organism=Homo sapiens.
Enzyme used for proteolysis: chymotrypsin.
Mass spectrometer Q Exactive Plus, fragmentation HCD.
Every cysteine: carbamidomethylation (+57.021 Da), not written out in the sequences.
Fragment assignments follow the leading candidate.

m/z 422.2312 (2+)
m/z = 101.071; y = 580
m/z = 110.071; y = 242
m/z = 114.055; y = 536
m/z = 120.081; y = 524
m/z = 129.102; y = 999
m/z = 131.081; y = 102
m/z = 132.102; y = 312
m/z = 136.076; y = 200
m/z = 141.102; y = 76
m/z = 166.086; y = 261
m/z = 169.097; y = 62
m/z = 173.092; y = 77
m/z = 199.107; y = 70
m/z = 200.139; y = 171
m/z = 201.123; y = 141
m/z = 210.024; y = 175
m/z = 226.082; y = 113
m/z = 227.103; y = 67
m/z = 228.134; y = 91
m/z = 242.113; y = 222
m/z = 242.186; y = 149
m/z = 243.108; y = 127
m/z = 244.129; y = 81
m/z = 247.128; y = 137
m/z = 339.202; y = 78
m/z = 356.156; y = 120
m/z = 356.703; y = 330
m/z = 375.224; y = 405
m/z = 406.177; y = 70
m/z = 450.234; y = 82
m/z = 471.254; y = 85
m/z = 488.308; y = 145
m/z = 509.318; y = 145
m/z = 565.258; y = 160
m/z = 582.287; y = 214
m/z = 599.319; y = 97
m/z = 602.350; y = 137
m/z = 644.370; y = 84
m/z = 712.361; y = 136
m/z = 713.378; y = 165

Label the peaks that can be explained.
y1 = 132.102; y2 = 247.128; y3 = 375.224; y4 = 488.308; y5 = 602.350; b1 = 114.055; b2 = 242.113; b3 = 356.156; b6 = 712.361; y6-NH3 = 713.378; y6-H2O++ = 356.703; internal-NLKD = 471.254; imm Q = 101.071

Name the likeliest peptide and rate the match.
(ac)-AQNLKDL (prob. 0.99)

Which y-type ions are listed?
y1, y2, y3, y4 and y5.

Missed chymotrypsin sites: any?
Number missed: 1, directly after L4.